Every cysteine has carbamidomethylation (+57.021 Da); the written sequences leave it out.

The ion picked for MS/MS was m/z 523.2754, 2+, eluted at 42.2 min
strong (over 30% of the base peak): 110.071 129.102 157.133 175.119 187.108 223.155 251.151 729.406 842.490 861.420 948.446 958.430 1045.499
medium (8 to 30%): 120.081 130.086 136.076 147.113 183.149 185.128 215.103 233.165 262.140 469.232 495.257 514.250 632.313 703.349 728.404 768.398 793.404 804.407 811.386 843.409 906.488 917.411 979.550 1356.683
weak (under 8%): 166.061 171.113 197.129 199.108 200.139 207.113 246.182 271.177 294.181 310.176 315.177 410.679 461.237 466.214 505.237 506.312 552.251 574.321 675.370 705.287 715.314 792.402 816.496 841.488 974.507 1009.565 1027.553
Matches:
* AIGTAHGQYK	very strong
PTMs: none
Formula: C46H72N14O14
Calculated mass: 1044.5352 Da
Explained intensity: 31%
Backbone bonds with an ion: 8 of 9
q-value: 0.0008
Observed mass: 1044.536 Da
Labelled peaks:
- 110.071: imm H
- 861.420: y8
- 157.133: a2
- 129.102: y1-18
- 147.113: y1
- 136.076: imm Y
- 495.257: y4
- 632.313: y5
- 843.409: y8-18
- 130.086: y1-17
- 804.407: y7
- 703.349: y6
- 185.128: b2
- 974.507: y9
- 310.176: y2

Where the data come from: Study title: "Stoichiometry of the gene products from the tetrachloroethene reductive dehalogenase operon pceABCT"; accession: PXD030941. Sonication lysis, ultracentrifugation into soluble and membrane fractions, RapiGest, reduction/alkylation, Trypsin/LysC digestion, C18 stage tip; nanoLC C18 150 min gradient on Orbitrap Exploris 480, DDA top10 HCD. The enzyme used for digestion was trypsin. Instrument = Orbitrap Exploris 480.